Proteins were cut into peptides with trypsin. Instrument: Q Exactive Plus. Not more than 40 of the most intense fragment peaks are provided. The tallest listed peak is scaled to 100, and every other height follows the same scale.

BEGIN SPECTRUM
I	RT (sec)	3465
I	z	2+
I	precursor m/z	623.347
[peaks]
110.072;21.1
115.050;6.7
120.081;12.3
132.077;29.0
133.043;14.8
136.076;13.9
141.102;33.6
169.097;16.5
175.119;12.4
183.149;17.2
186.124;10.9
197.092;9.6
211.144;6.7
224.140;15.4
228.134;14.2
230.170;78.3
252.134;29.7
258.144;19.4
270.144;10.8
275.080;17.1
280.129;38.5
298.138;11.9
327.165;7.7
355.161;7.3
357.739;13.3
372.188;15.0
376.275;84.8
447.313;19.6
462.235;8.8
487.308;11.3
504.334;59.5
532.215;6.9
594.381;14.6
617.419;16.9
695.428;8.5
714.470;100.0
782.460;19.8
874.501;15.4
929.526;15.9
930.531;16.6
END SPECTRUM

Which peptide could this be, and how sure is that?
SGINC[Carbamidomethyl]PIQK[TMT6plex]
Certainty: firm, 99%

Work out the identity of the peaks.
376.28 -> y1 | 504.33 -> y2 | 617.42 -> y3 | 714.47 -> y4 | 357.74 -> y4^2 | 874.50 -> y5 | 258.14 -> b3 | 372.19 -> b4 | 532.22 -> b5 | 487.31 -> y2-NH3 | 355.16 -> b4-NH3 | 133.04 -> imm C(cam) | 230.17 -> intact tag

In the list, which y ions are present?
y1, y2, y3, y4 and y5.

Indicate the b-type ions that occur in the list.
b3, b4 and b5.

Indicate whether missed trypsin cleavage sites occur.
Zero.

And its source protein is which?
NPC intracellular cholesterol transporter 2 (NPC2, Q28895), residues 95 to 103; it is shared, with other genes numbering 5.